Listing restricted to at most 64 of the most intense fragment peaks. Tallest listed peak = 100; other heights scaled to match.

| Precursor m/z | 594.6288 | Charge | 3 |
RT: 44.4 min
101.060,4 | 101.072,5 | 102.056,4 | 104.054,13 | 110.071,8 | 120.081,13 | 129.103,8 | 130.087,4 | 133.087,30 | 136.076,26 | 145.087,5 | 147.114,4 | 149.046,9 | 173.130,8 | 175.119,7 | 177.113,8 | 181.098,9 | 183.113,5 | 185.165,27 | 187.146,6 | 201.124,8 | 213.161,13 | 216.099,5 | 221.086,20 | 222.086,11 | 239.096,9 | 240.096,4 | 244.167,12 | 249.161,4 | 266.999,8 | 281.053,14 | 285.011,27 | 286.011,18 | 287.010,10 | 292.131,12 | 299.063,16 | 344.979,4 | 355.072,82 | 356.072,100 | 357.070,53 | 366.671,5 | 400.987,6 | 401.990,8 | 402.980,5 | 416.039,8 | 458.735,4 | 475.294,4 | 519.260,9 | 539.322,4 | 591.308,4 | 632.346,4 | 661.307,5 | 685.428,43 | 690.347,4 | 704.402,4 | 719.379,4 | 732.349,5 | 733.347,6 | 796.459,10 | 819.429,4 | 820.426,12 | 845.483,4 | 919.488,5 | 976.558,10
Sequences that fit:
- VTQM[Oxidation]ANAMVTSLGMSPK, probable, 85%
Mods: oxidation on M4 | Molecular formula: C73H128N20O25S3 | Calculated mass: 1780.8522 Da | Matched intensity: 14% | Bond coverage: 10 of 16 | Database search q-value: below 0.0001 | Source protein: Mitochondrial inner membrane m-AAA protease component YTA10 (AFG3, P39925) | Position in protein: 638-654 | Observed mass: 1780.865 Da | Residues the ladder does not order: V1-T2, Q3-N6, G13-S15
Peak assignments:
101.060,4 (unknown) | 101.072,5 (imm. Q) | 102.056,4 (unknown) | 104.054,13 (imm. M) | 110.071,8 (unknown) | 120.081,13 (unknown) | 129.103,8 (y1-H2O+) | 130.087,4 (y1-NH3+) | 133.087,30 (unknown) | 136.076,26 (unknown) | 145.087,5 (unknown) | 147.114,4 (y1+) | 149.046,9 (unknown) | 173.130,8 (a2+) | 175.119,7 (unknown) | 177.113,8 (unknown) | 181.098,9 (unknown) | 183.113,5 (b2-H2O+) | 185.165,27 (unknown) | 187.146,6 (unknown) | 201.124,8 (b2+) | 213.161,13 (unknown) | 216.099,5 (unknown) | 221.086,20 (unknown) | 222.086,11 (unknown) | 239.096,9 (unknown) | 240.096,4 (unknown) | 244.167,12 (y2+) | 249.161,4 (unknown) | 266.999,8 (unknown) | 281.053,14 (unknown) | 285.011,27 (unknown) | 286.011,18 (unknown) | 287.010,10 (unknown) | 292.131,12 (unknown) | 299.063,16 (unknown) | 344.979,4 (unknown) | 355.072,82 (unknown) | 356.072,100 (unknown) | 357.070,53 (unknown) | 366.671,5 (unknown) | 400.987,6 (unknown) | 401.990,8 (unknown) | 402.980,5 (unknown) | 416.039,8 (unknown) | 458.735,4 (unknown) | 475.294,4 (unknown) | 519.260,9 (y5+) | 539.322,4 (unknown) | 591.308,4 (unknown) | 632.346,4 (y6+) | 661.307,5 (b6+) | 685.428,43 (unknown) | 690.347,4 (unknown) | 704.402,4 (unknown) | 719.379,4 (y7+) | 732.349,5 (b7+) | 733.347,6 (unknown) | 796.459,10 (unknown) | 819.429,4 (unknown) | 820.426,12 (y8+) | 845.483,4 (unknown) | 919.488,5 (y9+) | 976.558,10 (unknown)

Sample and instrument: The sample derives from Saccharomyces cerevisiae. Conditions of this sample: material: mitochondria; genotype: wild type; method: Orbitrap Exploris 480, DDA positive mode. Proteins were proteolysed with trypsin. Peptide fragmentation: HCD.